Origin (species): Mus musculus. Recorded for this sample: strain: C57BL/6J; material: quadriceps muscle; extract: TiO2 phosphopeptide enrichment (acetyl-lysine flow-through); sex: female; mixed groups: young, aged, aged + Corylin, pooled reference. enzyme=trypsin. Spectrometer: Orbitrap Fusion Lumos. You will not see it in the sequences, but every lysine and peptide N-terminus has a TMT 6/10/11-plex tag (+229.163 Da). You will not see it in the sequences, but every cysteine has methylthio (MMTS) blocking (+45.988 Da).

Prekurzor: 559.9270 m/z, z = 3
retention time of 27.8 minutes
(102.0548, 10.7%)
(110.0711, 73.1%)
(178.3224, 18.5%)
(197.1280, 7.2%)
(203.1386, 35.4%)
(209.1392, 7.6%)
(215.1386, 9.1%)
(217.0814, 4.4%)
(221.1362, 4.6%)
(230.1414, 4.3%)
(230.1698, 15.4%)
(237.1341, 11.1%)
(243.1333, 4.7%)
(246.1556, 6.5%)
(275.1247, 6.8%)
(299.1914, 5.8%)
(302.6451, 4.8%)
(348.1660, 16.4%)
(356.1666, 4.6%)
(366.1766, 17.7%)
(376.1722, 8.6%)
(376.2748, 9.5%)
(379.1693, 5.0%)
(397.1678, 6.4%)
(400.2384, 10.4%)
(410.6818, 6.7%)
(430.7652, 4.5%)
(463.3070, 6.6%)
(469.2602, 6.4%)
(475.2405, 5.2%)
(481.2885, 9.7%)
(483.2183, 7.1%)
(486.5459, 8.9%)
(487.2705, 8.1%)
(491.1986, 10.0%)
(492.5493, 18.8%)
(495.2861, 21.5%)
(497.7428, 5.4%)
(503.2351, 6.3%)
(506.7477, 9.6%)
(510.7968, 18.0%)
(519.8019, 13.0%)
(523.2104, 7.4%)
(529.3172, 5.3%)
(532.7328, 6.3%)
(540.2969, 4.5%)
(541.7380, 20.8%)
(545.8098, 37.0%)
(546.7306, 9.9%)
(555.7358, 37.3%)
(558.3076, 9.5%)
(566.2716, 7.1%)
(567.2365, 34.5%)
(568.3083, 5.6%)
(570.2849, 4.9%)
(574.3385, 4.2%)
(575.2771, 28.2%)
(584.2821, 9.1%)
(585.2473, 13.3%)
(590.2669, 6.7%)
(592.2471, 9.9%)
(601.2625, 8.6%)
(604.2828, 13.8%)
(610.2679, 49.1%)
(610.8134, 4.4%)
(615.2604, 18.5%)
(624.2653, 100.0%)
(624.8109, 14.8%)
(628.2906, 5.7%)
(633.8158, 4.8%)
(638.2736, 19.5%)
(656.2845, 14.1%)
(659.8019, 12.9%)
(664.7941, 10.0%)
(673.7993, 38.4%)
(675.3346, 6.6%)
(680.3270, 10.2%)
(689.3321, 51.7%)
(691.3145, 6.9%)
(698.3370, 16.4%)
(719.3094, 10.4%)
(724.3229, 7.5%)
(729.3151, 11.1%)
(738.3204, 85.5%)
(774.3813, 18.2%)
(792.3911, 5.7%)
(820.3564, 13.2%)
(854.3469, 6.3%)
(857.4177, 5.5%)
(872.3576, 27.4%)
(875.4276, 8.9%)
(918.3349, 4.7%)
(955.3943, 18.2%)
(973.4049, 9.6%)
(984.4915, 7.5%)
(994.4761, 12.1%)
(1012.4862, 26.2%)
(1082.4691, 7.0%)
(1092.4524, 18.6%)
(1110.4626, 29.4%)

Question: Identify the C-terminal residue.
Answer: Alanine, written A.

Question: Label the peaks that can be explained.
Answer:
203.1386  y2 +LA
568.3083  y5 +HVE
397.1678  b1 +S[+79.9663]
585.2473  b3 +TS
656.2845  b4 +A
872.3576  b6 +TD
973.4049  b7 +T
1110.4626  b8 +H
555.7358  b8 2+
624.2653  b9 2+ +H
673.7993  b10 2+ +V
738.3204  b11 2+ +E
400.2384  b2-H3PO4
487.2705  b3-H3PO4
567.2365  b3-H2O
558.3076  b4-H3PO4
638.2736  b4-H2O
774.3813  b6-H3PO4
854.3469  b6-H2O
875.4276  b7-H3PO4
955.3943  b7-H2O
1012.4862  b8-H3PO4
1092.4524  b8-H2O
506.7477  b8-H3PO4 2+
546.7306  b8-H2O 2+
575.2771  b9-H3PO4 2+
615.2604  b9-H2O 2+
624.8109  b10-H3PO4 2+
664.7941  b10-H2O 2+
689.3321  b11-H3PO4 2+
729.3151  b11-H2O 2+
628.2906  a4
1082.4691  a8
209.1392  int. HV-CO
215.1386  int. EL-CO
217.0814  int. TD
237.1341  int. HV
243.1333  int. EL
275.1247  int. HH
348.1660  int. HVE-H2O
366.1766  int. HVE
376.1722  int. THH
475.2405  int. THHV
491.1986  int. DTHH
503.2351  int. HHVE
102.0548  imm. E
110.0711  imm. H
230.1698  intact tag

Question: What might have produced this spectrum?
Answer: S[+79.9663]TSATDTHHVELA - 0.98

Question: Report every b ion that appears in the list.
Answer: b1, b3, b4, b6, b7, b8, b9, b10 and b11.

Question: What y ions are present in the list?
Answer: y2 and y5.

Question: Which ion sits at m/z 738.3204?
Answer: The annotation at m/z 738.3204 is b11 2+, which stands for the first 11 residues (STSATDTHHVE), charge 2+.

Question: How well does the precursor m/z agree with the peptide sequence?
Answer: Computed m/z 559.9276, giving -1.1 ppm error.